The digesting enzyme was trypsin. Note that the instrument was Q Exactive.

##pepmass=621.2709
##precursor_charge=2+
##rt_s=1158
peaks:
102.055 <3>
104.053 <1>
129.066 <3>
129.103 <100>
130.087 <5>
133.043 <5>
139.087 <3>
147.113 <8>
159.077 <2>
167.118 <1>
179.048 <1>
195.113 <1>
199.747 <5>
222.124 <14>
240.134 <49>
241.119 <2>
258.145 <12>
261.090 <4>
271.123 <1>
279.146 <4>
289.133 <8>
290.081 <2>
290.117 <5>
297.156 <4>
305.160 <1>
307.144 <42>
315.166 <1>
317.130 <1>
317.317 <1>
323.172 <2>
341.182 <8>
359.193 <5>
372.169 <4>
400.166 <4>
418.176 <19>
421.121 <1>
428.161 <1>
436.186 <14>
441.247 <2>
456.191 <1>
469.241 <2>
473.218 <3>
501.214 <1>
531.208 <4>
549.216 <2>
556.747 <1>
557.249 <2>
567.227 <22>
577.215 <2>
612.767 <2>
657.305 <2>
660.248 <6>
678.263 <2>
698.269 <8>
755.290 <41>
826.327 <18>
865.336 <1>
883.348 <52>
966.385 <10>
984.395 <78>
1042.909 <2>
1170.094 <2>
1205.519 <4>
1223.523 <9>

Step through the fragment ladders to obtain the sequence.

Charge 2+ and m/z 621.2709 put the neutral mass of the precursor at 1240.527 Da.

y-ion series, C-terminus onward, starting at 19.018 (water plus a proton):
y1 147.113: +128.095 = K
y2 307.144: +160.031 = C(+57.02)
y3 436.186: +129.042 = E
y4 567.227: +131.041 = M
y5 698.269: +131.042 = M
y6 755.290: +57.021 = G
y7 826.327: +71.037 = A
y8 883.348: +57.021 = G
y9 984.395: +101.047 = T
The whole peptide (MH+) lies 257.14 above the last y ion, matching possibly E + K, or R + T

b series, N-terminal end first, starting from the mass of a proton (1.007):
b2 258.145: +257.138 = possibly E + K, or R + T
b3 359.193: +101.048 = T

So far the sequence reads <257.138>TGAGMMEC(+57.02)K, with masses in place of the unread parts.

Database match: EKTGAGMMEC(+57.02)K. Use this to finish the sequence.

Gap 257.138 -> EK (257.138)
The peptide's calculated mass is 1240.525 Da.

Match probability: 0.99
Fragment assignments: a1 (102.055) | immonium M (104.053) | int GA (129.066) | y1-H2O (129.103) | y1-NH3 (130.087) | immonium C(cam) (133.043) | y1 (147.113) | int TG (159.077) | b2-H2O (240.134) | b2-NH3 (241.119) | b2 (258.145) | int ME (261.090) | y2-H2O (289.133) | int EC(+57.02) (290.081) | y2-NH3 (290.117) | y2 (307.144) | int GAGM (317.130) | b3-H2O (341.182) | b3 (359.193) | y3-H2O (418.176) | int MEC(+57.02) (421.121) | y3 (436.186) | b5-H2O (469.241) | y4-H2O (549.216) | y10²⁺ (556.747) | y4 (567.227) | b7-H2O (657.305) | y5 (698.269) | y6 (755.290) | y7 (826.327) | y8-H2O (865.336) | y8 (883.348) | y9-H2O (966.385) | y9 (984.395)